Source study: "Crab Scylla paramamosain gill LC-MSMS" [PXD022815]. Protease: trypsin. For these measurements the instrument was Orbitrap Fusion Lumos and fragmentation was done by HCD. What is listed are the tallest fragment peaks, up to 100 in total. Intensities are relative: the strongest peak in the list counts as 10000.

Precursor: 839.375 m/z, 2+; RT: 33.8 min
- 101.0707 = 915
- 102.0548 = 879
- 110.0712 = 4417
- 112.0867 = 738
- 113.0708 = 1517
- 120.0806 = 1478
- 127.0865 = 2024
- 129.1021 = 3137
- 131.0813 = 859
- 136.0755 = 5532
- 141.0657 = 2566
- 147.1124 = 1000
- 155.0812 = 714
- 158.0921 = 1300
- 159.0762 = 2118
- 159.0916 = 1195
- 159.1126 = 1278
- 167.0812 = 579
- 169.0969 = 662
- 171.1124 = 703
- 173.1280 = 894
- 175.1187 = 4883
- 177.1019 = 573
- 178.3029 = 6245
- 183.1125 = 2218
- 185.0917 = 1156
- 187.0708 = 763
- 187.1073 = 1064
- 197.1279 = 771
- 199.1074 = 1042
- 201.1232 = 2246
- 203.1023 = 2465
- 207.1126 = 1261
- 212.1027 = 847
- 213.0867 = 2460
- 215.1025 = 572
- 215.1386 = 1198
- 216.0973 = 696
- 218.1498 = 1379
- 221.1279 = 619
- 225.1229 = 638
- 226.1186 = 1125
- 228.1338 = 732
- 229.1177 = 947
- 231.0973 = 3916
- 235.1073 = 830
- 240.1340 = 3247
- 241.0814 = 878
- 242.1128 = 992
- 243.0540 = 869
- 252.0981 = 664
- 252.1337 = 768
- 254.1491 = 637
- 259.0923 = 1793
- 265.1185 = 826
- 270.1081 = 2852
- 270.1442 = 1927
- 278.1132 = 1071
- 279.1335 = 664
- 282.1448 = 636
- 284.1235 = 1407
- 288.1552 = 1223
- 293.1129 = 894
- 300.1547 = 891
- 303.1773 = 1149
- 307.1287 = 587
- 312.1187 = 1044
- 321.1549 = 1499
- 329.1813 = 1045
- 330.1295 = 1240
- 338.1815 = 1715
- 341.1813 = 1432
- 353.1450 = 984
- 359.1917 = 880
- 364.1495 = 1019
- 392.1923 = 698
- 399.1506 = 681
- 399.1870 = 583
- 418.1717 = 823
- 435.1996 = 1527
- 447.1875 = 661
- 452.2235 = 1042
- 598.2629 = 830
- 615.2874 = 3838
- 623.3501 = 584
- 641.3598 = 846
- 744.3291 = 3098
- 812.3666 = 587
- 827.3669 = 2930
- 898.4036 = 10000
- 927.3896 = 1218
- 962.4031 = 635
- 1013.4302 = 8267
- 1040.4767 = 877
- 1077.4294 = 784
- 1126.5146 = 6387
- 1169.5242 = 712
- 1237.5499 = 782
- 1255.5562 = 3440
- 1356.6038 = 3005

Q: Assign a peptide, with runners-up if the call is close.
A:
1. ASVTELDAM[+15.9949]EYNYR - 0.99

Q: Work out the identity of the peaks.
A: 102.0548 immonium E | 112.0867 immonium R-NH3 | 131.0813 a2 | 136.0755 immonium Y | 141.0657 b2-H2O | 158.0921 y1-NH3 | 159.0762 b2 | 175.1187 y1 | 240.1340 b3-H2O | 270.1442 int SVT-H2O | 288.1552 int SVT | 300.1547 int LDA | 321.1549 y2-NH3 | 338.1815 y2 | 341.1813 b4-H2O | 359.1917 b4 | 435.1996 y3-NH3 | 447.1875 int LDAM[+15.9949] | 452.2235 y3 | 598.2629 y4-NH3 | 615.2874 y4 | 744.3291 y5 | 827.3669 y6-CH4SO | 898.4036 y7-CH4SO | 962.4031 y7 | 1013.4302 y8-CH4SO | 1077.4294 y8 | 1126.5146 y9-CH4SO | 1255.5562 y10-CH4SO | 1356.6038 y11-CH4SO

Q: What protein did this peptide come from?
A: Uncharacterized protein (O3P69_005638, A0AAW0U8J3), residues 153 to 166.